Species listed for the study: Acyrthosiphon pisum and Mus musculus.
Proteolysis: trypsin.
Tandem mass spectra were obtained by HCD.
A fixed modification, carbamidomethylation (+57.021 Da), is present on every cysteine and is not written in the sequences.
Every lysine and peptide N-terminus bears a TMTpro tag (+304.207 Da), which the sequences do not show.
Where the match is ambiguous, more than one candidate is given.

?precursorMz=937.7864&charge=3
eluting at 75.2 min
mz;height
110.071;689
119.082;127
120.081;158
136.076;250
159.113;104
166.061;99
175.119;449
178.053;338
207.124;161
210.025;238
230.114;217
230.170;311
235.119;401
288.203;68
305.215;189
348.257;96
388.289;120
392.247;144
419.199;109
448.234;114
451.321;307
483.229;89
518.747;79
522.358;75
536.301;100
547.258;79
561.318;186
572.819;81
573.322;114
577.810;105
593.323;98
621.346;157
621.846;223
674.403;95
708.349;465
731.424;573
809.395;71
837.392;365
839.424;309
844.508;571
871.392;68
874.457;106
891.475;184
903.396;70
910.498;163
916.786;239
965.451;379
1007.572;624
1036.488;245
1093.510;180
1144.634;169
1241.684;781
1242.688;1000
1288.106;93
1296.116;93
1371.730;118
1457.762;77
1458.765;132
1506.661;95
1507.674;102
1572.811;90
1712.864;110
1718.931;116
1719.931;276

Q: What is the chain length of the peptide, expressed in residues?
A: The peptide has 23 residues.

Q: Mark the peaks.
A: 110.071 -> imm. H; 136.076 -> imm. Y; 175.119 -> y1; 207.124 -> int. PH-CO; 235.119 -> int. PH; 288.203 -> y2; 305.215 -> cleaved tag; 392.247 -> b1; 448.234 -> y3; 536.301 -> b3; 561.318 -> y4; 572.819 -> y9++; 573.322 -> y9++ 13C; 593.323 -> b4; 621.346 -> y10++; 621.846 -> y10++ 13C; 674.403 -> y5; 708.349 -> b5; 731.424 -> y6; 809.395 -> a6; 837.392 -> b6; 844.508 -> y7; 965.451 -> b7; 1007.572 -> y8; 1036.488 -> b8; 1093.510 -> b9; 1144.634 -> y9; 1241.684 -> y10; 1242.688 -> y10 13C; 1457.762 -> y12; 1458.765 -> y12 13C; 1506.661 -> b13-CH4SO; 1507.674 -> b13-CH4SO 13C

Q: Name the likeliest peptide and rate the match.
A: SGSGDEQAGM[Oxidation]NSEPHYLGILCIR
P(correct): 99%
Competing matches: -

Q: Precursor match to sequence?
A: Using the theoretical m/z of 937.7835, one obtains an error of +3.0 ppm.